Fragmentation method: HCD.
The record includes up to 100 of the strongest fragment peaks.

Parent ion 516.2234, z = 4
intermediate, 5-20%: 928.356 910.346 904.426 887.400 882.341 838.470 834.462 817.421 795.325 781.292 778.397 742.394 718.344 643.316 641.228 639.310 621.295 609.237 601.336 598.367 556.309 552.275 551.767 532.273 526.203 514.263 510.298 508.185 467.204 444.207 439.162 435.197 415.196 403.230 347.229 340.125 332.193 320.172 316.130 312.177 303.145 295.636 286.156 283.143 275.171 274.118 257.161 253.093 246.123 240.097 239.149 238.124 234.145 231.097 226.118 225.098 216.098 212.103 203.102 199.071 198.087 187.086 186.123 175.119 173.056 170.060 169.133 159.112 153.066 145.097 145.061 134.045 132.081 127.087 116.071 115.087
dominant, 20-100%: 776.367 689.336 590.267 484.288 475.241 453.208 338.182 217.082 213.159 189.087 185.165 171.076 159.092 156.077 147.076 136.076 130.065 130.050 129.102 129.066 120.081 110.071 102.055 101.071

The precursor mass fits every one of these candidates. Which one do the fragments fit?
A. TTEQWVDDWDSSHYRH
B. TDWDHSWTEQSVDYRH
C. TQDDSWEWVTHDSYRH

Choice B, TDWDHSWTEQSVDYRH. The counts of b and y ions that match are 5 for A, 11 for B and 4 for C.

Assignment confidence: 0.99
Assignments:
ion	m/z
imm(Q)	101.071
imm(E)	102.055
imm(H)	110.071
imm(Y)	136.076
y1	156.077
imm(W)	159.092
a2	189.087
b2-H2O	199.071
b2	217.082
y3^2	238.124
y4^2	295.636
y2	312.177
int DHS	340.125
int DYR	435.197
y7-NH3^2	444.207
y3	475.241
int WDHS	526.203
y4	590.267
y5	689.336
y6	776.367
y7-NH3	887.400
y7	904.426
b7-H2O	910.346
b7	928.356